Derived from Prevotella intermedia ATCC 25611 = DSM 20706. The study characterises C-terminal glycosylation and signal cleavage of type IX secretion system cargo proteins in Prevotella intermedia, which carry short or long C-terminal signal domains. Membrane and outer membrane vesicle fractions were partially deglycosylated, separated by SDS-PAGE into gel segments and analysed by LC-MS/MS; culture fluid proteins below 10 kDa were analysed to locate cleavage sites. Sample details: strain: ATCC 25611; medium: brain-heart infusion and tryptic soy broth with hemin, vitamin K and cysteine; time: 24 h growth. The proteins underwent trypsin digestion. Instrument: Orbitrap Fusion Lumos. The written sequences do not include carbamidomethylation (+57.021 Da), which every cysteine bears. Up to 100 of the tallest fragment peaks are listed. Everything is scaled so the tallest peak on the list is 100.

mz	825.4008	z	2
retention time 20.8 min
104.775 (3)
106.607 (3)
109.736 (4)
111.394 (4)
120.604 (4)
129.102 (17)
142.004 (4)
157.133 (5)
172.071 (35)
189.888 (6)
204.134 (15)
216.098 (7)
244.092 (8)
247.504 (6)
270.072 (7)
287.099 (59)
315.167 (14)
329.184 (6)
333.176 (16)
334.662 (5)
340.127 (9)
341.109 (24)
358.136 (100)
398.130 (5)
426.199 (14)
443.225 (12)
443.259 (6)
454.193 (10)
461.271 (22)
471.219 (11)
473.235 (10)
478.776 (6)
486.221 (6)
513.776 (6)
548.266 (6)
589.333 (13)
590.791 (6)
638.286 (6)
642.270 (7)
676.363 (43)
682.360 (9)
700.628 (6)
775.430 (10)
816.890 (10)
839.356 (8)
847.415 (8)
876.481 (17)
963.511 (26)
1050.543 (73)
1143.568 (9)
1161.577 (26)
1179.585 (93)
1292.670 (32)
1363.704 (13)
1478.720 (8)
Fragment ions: 204.134 [y2], 333.176 [y3], 461.271 [y4], 589.333 [y5], 676.363 [y6], 775.430 [y7], 876.481 [y8], 963.511 [y9], 1050.543 [y10], 1179.585 [y11], 1292.670 [y12], 1363.704 [y13], 682.360 [y13²⁺], 1478.720 [y14], 172.071 [b2], 287.099 [b3], 358.136 [b4], 471.219 [b5], 129.102 [y1-H2O], 315.167 [y3-H2O], 443.259 [y4-H2O], 1161.577 [y11-H2O], 270.072 [b3-NH3], 340.127 [b4-H2O], 341.109 [b4-NH3], 454.193 [b5-NH3], 443.225 [a5], 816.890 [parent-NH3²⁺], 216.098 [int SQ], 244.092 [int GDA], 473.235 [int SQKE]
Leading candidate: NGDAIESSTVSQKEGK
ID confidence: confident, 99%
Modified residues: none; Elemental formula: C66H112N20O29; Theoretical neutral mass: 1648.7904 Da; Mass error: -2.0 ppm; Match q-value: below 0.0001; Precursor neutral mass: 1648.787 Da